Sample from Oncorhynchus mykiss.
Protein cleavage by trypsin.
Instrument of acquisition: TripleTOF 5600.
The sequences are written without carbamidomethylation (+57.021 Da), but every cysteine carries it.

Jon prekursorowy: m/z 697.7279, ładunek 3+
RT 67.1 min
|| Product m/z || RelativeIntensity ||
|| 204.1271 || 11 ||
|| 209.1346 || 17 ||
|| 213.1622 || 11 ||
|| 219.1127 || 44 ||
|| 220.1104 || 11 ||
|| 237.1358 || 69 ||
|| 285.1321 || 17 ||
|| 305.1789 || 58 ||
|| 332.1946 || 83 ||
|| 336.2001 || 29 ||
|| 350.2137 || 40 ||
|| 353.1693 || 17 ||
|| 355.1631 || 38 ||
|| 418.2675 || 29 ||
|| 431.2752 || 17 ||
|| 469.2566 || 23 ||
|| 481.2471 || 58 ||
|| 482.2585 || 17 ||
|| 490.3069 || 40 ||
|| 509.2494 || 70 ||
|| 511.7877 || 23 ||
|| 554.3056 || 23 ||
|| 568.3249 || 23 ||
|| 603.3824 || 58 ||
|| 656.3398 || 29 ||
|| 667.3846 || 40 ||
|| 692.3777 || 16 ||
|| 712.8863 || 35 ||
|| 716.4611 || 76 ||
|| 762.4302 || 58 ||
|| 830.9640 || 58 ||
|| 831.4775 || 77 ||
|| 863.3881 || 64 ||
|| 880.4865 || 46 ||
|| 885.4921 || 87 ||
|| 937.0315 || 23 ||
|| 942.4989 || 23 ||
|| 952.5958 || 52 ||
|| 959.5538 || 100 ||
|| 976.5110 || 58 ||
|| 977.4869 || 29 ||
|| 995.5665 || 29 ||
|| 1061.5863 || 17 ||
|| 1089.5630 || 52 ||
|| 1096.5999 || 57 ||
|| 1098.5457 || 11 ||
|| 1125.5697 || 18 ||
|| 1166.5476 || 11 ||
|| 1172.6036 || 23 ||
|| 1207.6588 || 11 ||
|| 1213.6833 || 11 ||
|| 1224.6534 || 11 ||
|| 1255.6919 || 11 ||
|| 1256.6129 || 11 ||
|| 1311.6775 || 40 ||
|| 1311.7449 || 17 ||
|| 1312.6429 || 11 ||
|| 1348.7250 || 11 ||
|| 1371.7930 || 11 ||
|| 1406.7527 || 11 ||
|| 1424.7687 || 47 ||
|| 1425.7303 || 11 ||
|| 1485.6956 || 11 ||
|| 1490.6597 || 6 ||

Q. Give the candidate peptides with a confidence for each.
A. AFLVHVLSQHQDLLTTIR, probability 0.99

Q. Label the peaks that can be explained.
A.
219.1127  b2
237.1358  y4-NH3++
332.1946  b3
336.2001  int. VHV
350.2137  int. LVH
490.3069  y4
568.3249  b5
603.3824  y5
656.3398  y11++
667.3846  b6
712.8863  y12++
716.4611  y6
762.4302  y13++
830.9640  y14++
831.4775  y7
880.4865  y15++
937.0315  y16++
959.5538  y8
995.5665  b9
1096.5999  y9
1207.6588  y10-NH3
1224.6534  y10
1311.6775  y11
1406.7527  y12-H2O
1424.7687  y12

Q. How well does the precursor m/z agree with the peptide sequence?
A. The calculated value is m/z 697.7285, and the resulting error is -0.9 ppm.

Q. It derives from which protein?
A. ATP synthase subunit alpha (A0A8C7S6V5), residues 521 to 538 (shared; other genes: 9).

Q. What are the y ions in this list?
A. y4, y5, y6, y7, y8, y9, y10, y11, y12, y13, y14, y15 and y16.

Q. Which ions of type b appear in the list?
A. b2, b3, b5, b6 and b9.